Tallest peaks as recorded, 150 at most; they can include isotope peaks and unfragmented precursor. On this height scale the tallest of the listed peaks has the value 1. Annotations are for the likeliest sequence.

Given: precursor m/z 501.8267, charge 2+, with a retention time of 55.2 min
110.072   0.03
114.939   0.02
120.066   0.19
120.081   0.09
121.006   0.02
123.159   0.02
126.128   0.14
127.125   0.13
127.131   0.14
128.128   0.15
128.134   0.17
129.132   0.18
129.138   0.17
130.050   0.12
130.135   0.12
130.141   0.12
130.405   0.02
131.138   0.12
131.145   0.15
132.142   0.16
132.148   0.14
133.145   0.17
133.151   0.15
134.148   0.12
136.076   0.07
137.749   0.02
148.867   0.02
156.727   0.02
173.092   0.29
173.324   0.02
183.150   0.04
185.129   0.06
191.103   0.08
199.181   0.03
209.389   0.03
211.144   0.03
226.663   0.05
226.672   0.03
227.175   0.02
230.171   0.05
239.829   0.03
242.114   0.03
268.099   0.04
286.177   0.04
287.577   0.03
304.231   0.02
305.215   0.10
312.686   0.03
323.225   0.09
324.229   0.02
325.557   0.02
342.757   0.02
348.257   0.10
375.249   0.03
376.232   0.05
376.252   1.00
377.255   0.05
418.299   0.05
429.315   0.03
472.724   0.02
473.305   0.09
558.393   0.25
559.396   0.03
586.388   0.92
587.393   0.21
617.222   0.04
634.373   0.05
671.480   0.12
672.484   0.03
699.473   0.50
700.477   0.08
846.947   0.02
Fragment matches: 120.066 [y1], 191.103 [y2], 376.252 [b1], 473.305 [b2], 586.388 [b3], 699.473 [b4], 173.092 [y2-H2O], 286.177 [y3-H2O], 348.257 [a1], 558.393 [a3], 671.480 [a4], 183.150 [internal PI-CO], 185.129 [internal IA], 199.181 [internal IL-CO], 211.144 [internal PI], 227.175 [internal IL], 324.229 [internal PIL], 305.215 [intact tag], 126.128 [reporter], 127.125 [reporter], 127.131 [reporter], 128.128 [reporter], 128.134 [reporter], 129.132 [reporter], 129.138 [reporter], 130.135 [reporter], 130.141 [reporter], 131.138 [reporter], 131.145 [reporter], 132.142 [reporter], 132.148 [reporter], 133.145 [reporter], 133.151 [reporter], 134.148 [reporter], 377.255 [b1 13C], 559.396 [a3 13C], 587.393 [b3 13C], 672.484 [a4 13C], 700.477 [b4 13C]
Plausible peptides:
  (tmtpro)-APILIAT 98%
Modified residues: a TMTpro tag on the N-terminus
Molecular formula: C41[13C]7H84N8[15N]2O12
Calculated monoisotopic mass: 1001.6446 Da
Error: -5.7 ppm
Intensity explained: 84%
Bonds covered: 6 of 6
Observed mass: 1001.639 Da
Specificity: one end was not made by the enzyme

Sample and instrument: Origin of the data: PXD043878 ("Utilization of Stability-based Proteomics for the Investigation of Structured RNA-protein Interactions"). The sample was sourced from Homo sapiens. Sample conditions: strain: LNCaP; material: nuclear lysate. Protease used: trypsin. Setup: Orbitrap Exploris 480, HCD.